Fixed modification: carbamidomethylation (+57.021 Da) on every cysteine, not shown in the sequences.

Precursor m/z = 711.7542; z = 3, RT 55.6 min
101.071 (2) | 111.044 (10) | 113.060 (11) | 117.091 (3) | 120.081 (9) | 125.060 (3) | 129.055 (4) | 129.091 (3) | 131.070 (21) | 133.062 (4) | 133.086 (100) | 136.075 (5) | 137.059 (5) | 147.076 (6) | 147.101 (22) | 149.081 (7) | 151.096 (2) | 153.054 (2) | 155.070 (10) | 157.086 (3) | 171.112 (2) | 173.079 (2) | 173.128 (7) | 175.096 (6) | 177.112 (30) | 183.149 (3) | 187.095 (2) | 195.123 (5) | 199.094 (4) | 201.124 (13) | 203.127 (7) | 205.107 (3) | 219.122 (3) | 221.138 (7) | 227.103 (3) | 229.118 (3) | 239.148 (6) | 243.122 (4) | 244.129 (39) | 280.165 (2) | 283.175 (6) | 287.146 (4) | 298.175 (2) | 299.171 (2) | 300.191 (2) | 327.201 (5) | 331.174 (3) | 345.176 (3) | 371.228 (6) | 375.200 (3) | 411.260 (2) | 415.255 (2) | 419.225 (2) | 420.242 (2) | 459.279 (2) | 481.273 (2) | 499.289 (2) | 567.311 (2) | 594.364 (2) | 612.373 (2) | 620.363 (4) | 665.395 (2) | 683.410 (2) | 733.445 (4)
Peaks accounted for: immonium Q = 101.071, y1 = 147.076, a2 = 173.128, b2 = 201.124, y2-NH3 = 227.103, y2 = 244.129, PSI-H2O internal = 280.165, PSI internal = 298.175, VAQ internal = 299.171, b3 = 300.191, y3 = 345.176, b4 = 371.228, PSIL internal = 411.260, VTLT internal = 415.255, b5-H2O = 481.273, b5 = 499.289, PTLAPS internal = 567.311, b6-H2O = 594.364, b6 = 612.373, b7-H2O = 665.395, b7 = 683.410
Best match: TVVAQIAPTLAPSILVTLTPQ
Probability: 90%
Monoisotopic mass: 2132.2457 Da | Matched intensity: 24% | Backbone bonds with an ion: 9 of 20 | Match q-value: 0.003 | Cleavage: one end was not made by the enzyme

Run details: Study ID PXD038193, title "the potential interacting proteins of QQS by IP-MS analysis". The sample analysed here came from Arabidopsis thaliana. Recorded for this sample: material: anthers; time: flower stage 12-15; genotype: wild type; extract: anti-FLAG immunoprecipitation. The protein sample was treated with trypsin for digestion. Mass spectrometer: LTQ. Fragmentation method: HCD.